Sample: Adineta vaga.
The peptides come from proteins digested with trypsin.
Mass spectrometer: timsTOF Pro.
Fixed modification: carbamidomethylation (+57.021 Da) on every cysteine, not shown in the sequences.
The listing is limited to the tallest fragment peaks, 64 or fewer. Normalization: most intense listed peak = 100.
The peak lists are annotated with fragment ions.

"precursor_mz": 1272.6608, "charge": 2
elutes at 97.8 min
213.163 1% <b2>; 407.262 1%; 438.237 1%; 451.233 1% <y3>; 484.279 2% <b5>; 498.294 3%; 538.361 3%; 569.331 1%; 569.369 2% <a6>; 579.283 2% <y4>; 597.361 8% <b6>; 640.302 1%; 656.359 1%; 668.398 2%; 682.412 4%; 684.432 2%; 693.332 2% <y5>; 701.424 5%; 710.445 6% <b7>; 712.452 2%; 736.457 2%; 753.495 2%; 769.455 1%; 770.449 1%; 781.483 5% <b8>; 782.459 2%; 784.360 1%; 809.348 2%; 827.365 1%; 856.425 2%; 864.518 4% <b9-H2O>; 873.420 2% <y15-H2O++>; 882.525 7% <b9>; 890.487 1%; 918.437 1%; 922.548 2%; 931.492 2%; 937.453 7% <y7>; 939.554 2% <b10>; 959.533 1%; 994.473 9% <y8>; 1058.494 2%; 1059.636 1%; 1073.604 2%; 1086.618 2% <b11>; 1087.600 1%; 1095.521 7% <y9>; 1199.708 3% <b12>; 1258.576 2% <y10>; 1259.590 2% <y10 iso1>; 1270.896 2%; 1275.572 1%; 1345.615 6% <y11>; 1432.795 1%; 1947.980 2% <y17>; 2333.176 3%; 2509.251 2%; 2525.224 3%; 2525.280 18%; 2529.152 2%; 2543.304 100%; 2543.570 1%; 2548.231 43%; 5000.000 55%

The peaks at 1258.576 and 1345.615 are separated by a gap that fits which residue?
Here the gap is 87.039, a match for serine (S) with its residue mass of 87.032.

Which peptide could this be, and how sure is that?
{"LVGDVLLATGFLSYTGPFNQEFR": "confident, 99%"}